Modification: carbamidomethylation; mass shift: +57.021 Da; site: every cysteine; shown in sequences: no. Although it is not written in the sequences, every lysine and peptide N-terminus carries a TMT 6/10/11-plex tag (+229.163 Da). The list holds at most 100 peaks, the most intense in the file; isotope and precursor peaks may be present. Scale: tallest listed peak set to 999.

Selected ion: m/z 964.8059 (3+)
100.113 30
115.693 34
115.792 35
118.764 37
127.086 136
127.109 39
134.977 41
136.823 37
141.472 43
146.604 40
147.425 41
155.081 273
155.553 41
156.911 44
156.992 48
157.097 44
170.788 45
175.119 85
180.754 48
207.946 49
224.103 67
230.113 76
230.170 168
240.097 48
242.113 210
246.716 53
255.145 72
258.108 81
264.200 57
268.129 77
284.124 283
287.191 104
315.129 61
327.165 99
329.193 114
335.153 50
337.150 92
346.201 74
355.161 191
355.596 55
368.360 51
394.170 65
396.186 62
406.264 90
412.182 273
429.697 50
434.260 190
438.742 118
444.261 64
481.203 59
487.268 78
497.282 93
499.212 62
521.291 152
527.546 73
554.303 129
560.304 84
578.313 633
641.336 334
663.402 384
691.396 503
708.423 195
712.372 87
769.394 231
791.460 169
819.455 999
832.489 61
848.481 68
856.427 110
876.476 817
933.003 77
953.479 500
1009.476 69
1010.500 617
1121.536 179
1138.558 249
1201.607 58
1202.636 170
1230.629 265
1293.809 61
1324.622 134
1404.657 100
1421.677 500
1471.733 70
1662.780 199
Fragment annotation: 127.086 GP-CO internal, 155.081 GP internal, 175.119 y1, 224.103 GSP-H2O internal, 230.113 EQ-CO internal, 230.170 whole tag, 240.097 EQ-H2O internal, 242.113 GSP internal, 255.145 y2-NH3, 258.108 EQ internal, 268.129 GPP[+15.9949] internal, 284.124 PGE internal, 287.191 b1, 315.129 GEQ internal, 329.193 y3, 355.161 PP[+15.9949]GS internal, 396.186 QGPP[+15.9949] internal, 406.264 a2, 412.182 PGEQ internal, 434.260 b2, 497.282 y5, 499.212 P[+15.9949]GSPGS internal, 521.291 b3, 554.303 y6, 560.304 b4-H2O, 578.313 b4, 641.336 y7, 663.402 a5, 691.396 b5, 712.372 y8, 769.394 y9, 791.460 a6, 819.455 b6, 848.481 a7, 856.427 y10, 876.476 b7, 953.479 y11, 1010.500 y12, 1121.536 y13-NH3, 1138.558 y13, 1202.636 a11, 1230.629 b11, 1324.622 y15, 1404.657 y16-NH3, 1421.677 y16, 1471.733 b14, 1662.780 y19
Putative peptide: GFSGLQGPP[+15.9949]GSPGSPGEQGPSGASGPAGPR (0.70); something else (0.30)
Observed mass: 2891.396 Da

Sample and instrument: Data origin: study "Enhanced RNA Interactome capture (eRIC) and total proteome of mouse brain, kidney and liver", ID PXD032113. This one is from Mus musculus. Organ cryosections UV-crosslinked (254 nm) or not, lysed, poly(A) RNPs captured on LNA2.T beads and RNase-eluted; SP3 digestion, TMT10plex labelling, high-pH fractionation; nano-LC C18 on Orbitrap Fusion Lumos, positive DDA. Experimental condition: strain: C57BL/6J; genotype: wild type. Digest: trypsin. The spectra were recorded on Orbitrap Fusion Lumos.